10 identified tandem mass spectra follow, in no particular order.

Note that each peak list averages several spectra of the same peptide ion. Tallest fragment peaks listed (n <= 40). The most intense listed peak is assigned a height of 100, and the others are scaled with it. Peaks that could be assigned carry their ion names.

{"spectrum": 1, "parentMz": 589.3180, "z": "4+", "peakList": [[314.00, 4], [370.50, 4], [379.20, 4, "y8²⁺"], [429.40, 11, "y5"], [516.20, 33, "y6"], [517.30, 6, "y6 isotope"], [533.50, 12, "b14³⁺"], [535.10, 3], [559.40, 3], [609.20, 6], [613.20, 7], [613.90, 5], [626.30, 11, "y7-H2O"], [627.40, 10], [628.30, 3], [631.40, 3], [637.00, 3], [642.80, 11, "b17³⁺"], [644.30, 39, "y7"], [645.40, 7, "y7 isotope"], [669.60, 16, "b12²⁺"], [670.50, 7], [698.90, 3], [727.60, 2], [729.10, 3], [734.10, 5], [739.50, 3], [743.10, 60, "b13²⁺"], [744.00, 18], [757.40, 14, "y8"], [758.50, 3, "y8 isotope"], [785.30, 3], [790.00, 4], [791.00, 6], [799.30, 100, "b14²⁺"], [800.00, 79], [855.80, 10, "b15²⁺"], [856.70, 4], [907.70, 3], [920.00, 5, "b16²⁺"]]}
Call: SSLHHLGTYIDLFLIQSPAGGK
Confidence: strong, 90%
Species: Schizosaccharomyces pombe

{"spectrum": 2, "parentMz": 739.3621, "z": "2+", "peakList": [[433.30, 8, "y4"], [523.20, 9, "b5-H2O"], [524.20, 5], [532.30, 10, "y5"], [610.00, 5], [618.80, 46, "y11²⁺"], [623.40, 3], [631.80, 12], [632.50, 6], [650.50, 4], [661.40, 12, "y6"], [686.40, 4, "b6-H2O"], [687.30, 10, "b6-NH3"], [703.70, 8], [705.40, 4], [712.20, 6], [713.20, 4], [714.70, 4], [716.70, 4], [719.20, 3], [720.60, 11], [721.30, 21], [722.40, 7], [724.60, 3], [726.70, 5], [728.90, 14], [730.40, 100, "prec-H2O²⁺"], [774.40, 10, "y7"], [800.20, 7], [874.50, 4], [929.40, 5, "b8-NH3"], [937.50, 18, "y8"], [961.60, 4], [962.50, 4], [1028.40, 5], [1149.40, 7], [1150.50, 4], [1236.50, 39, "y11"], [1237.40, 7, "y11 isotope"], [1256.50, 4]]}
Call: QLPSDYLEVNDGK
Confidence: very strong, 99%
Species: Schizosaccharomyces pombe

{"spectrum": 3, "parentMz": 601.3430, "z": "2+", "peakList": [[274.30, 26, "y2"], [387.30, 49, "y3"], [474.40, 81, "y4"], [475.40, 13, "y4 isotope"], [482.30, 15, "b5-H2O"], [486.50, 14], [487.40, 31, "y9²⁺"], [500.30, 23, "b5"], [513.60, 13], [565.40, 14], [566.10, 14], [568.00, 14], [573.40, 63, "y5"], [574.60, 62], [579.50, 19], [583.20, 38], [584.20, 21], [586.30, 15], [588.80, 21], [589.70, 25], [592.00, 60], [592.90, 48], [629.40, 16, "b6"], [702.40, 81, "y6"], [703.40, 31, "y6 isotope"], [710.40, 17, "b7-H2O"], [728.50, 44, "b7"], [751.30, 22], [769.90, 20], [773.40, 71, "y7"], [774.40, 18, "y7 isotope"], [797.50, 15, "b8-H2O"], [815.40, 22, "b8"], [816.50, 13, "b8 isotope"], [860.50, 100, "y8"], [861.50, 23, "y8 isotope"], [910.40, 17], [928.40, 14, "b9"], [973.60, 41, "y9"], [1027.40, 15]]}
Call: LDISAEVSIVR
Confidence: very strong, 99%
Species: Schizosaccharomyces pombe

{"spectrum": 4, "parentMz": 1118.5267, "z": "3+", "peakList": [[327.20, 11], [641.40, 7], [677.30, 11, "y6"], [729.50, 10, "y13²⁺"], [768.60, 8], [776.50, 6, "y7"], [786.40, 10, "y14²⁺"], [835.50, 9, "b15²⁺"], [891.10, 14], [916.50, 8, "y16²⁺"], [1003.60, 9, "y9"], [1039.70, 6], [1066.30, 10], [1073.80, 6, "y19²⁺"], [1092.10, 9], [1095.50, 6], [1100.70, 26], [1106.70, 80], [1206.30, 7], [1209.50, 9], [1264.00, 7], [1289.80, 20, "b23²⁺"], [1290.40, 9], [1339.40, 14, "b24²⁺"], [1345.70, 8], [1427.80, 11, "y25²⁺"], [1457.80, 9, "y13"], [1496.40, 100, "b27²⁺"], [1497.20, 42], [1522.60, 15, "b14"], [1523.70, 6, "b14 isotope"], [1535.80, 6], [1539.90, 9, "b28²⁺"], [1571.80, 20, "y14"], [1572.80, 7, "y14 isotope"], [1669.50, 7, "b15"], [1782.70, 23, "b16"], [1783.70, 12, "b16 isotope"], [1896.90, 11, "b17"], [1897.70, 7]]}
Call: ISIGEEYDANDDEAFINPEEVNLVSQVSTR
Confidence: strong, 90%
Species: Schizosaccharomyces pombe

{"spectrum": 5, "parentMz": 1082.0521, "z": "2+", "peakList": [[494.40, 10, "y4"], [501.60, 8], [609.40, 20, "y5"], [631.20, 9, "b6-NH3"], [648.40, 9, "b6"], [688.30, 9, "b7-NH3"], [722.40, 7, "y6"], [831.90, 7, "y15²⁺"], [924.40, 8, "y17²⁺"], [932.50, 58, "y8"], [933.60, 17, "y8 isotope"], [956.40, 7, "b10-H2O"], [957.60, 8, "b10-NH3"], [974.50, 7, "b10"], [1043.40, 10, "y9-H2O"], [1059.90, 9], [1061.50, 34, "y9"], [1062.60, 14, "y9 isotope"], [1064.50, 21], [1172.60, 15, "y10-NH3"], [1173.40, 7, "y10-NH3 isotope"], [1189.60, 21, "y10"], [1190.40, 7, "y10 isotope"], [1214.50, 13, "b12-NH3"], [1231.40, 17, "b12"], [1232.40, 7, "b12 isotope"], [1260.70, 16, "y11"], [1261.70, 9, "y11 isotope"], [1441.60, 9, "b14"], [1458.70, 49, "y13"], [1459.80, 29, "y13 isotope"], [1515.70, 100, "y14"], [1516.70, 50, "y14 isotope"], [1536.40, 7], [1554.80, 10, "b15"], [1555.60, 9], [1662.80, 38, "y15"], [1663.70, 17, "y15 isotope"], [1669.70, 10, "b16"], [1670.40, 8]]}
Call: LSDNAFGPTAQEPLIDFLSK
Confidence: very strong, 99%
Species: Schizosaccharomyces pombe

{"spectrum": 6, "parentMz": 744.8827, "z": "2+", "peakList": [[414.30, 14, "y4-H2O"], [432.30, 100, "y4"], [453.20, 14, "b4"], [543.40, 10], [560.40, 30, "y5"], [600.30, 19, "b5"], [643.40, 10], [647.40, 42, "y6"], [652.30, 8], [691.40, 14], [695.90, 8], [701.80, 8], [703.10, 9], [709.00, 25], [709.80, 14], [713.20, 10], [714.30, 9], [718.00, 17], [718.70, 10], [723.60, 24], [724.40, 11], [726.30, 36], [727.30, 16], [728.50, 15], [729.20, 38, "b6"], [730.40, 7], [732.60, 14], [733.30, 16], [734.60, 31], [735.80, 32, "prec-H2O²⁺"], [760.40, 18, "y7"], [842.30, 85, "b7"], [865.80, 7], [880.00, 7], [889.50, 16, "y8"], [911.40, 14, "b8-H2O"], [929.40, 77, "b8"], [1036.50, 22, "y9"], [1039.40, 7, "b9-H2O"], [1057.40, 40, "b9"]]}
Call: Q[-17.0265]LEVFELSQPTSK
Confidence: very strong, 99%
Species: Schizosaccharomyces pombe

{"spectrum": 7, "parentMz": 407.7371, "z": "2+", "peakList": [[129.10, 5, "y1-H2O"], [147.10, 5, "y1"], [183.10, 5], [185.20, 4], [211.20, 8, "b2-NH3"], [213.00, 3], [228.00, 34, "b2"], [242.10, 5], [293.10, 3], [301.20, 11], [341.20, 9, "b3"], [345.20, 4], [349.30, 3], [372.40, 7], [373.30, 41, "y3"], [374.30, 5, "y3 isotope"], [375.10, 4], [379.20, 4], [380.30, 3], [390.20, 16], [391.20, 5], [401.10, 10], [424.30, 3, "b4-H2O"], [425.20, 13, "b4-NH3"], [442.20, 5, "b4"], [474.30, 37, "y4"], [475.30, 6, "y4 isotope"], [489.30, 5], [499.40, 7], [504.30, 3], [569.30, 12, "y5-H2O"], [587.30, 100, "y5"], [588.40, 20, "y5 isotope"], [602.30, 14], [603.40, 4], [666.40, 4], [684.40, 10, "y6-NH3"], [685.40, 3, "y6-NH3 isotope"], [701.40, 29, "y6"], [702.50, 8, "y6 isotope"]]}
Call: INLTPEK
Confidence: very strong, 99%
Species: Schizosaccharomyces pombe

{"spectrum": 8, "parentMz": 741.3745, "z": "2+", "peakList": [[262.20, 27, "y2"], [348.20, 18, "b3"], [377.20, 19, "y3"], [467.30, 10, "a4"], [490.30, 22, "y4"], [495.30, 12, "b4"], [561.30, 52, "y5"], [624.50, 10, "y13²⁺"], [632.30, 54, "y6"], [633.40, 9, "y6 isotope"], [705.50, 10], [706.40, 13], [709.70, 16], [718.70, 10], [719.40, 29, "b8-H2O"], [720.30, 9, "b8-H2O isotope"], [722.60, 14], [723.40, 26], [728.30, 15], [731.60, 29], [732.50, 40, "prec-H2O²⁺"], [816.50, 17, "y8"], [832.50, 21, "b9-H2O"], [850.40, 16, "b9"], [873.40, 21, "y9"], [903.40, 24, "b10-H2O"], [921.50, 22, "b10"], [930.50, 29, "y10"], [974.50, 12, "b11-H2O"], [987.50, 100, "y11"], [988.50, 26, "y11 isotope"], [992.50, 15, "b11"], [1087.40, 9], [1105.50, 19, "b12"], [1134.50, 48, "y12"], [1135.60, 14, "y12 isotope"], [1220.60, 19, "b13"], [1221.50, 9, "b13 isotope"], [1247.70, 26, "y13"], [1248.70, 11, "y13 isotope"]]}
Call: SM[+15.9949]LFGGGALAALDSR
Confidence: very strong, 99%
Species: Schizosaccharomyces pombe

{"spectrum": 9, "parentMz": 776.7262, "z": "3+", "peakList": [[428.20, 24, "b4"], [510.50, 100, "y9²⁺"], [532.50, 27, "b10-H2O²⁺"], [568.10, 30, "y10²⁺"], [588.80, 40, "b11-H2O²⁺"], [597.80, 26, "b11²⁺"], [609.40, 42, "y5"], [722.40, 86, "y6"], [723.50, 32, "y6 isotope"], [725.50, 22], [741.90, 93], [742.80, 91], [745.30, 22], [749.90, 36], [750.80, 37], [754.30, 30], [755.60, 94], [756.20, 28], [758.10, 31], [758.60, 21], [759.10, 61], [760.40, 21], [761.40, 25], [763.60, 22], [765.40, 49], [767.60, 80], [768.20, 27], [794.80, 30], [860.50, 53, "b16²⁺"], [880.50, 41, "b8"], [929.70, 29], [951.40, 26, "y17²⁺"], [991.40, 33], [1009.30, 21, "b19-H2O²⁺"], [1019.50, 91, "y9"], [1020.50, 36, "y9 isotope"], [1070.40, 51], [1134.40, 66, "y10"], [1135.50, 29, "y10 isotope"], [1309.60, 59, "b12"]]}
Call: SPNEPELLNSLDPSLIDSLM[+15.9949]K
Confidence: strong, 90%
Species: Schizosaccharomyces pombe

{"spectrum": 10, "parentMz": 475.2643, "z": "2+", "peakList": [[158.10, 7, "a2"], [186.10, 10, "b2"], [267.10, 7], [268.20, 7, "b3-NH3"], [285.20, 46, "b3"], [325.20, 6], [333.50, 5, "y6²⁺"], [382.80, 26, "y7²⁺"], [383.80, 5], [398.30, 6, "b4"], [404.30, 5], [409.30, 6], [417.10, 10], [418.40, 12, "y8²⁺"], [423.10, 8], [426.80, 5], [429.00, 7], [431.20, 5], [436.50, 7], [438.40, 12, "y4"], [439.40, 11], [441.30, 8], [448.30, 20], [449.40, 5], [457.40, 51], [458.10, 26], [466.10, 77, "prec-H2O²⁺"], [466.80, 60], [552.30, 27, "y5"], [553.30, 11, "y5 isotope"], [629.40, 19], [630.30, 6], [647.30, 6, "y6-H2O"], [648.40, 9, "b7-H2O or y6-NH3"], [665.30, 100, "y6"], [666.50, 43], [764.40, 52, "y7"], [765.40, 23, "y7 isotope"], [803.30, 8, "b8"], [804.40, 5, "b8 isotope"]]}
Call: NAVINGPHK
Confidence: very strong, 99%
Species: Schizosaccharomyces pombe

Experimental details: Source species: Schizosaccharomyces pombe. The peptide ions were fragmented by CID. Low-resolution MS/MS; allow 0.5 m/z on fragment masses.